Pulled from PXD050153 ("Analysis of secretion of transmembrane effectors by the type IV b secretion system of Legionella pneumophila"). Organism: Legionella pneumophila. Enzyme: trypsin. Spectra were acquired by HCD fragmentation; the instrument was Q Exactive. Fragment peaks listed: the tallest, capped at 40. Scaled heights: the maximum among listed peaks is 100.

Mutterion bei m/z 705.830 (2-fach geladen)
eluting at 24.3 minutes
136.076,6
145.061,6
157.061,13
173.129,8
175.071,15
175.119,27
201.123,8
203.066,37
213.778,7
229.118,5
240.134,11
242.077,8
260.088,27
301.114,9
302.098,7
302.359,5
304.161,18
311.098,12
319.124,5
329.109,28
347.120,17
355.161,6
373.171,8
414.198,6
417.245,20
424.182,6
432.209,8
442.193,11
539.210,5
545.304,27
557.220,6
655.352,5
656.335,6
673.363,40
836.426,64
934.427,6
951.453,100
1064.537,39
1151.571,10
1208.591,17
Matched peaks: y1 +R at 175.119 | y2 +E at 304.161 | y3 +L at 417.245 | y4 +Q at 545.304 | y5 +Q at 673.363 | y6 +Y at 836.426 | y7 +D at 951.453 | y8 +L at 1064.537 | y9 +S at 1151.571 | y10 +G at 1208.591 | b2 +SD at 203.066 | b3 +G at 260.088 | b4 +S at 347.120 | y5-H2O at 655.352 | y5-NH3 at 656.335 | y7-NH3 at 934.427 | b3-H2O at 242.077 | b4-H2O at 329.109 | b5-H2O at 442.193 | b6-H2O at 557.220 | a2 at 175.071 | a4 at 319.124 | GS internal at 145.061 | SL-CO internal at 173.129 | SL internal at 201.123 | LD internal at 229.118 | DGSL internal at 373.171 | immonium Y at 136.076
Peptide matches:
* SDGSLDYQQLER [0.99]
Chemical formula: C58H91N17O24 | Explained intensity: 86% | Bonds covered: 10 of 11 | Protein: Cell division protein FtsZ (ftsZ, A0A2S6EV62) | Residues: 344-355 | Order not shown by the fragments: S1-D2